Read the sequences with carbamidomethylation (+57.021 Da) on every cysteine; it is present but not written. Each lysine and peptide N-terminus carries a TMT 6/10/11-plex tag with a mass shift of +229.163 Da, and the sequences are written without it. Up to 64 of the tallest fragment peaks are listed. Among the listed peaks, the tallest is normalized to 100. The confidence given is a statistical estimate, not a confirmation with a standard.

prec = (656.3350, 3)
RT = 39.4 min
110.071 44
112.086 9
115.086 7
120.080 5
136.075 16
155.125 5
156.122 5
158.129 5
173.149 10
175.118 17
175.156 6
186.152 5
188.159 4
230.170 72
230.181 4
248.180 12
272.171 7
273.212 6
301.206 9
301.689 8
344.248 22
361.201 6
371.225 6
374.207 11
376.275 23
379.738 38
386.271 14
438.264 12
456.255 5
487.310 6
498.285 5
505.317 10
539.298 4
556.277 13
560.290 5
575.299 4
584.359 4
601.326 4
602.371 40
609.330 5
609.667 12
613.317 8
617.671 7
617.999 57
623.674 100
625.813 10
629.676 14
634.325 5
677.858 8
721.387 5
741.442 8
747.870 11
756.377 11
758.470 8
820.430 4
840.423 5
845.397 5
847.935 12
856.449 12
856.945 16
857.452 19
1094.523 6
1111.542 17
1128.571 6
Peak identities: precursor-H3PO4³⁺ (623.674), tag ion (230.170), imm(H) (110.071), y3 (602.371), y4²⁺ (379.738), y1 (376.275), b8-H3PO4 (1111.542), b1 (386.271), b8-H3PO4²⁺ (556.277), y2 (505.317), imm(R-NH3) (112.086), y3²⁺ (301.689), y10-H3PO4²⁺ (677.858), y4-NH3 (741.442), y4 (758.470), y2-H2O (487.310), y4-NH3²⁺ (371.225), b4-H3PO4²⁺ (361.201), y9-H3PO4²⁺ (609.330), b2-NH3 (498.285), imm(F) (120.080), b4-H3PO4 (721.387), b9-H3PO4²⁺ (634.325), y3-H2O (584.359), y7²⁺ (539.298)
Candidate: REHS[Phospho]AFGDRPEK
P(correct): 99%
Modified residues: phosphorylation on S4
Elemental formula: C76[13C]8H134N23[15N]2O27P
Calculated monoisotopic mass: 1965.9828 Da
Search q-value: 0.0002
Observed mass: 1965.983 Da

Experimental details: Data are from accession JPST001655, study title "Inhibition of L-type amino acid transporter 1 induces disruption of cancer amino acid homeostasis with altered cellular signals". The sample is from Homo sapiens. Sample details: material: biliary tract cancer cells; strain: KKU-100; time: 15 min; extract: Fe(III)-IMAC phosphopeptide enrichment. The peptides result from digestion with trypsin. Analysis was carried out on Q Exactive.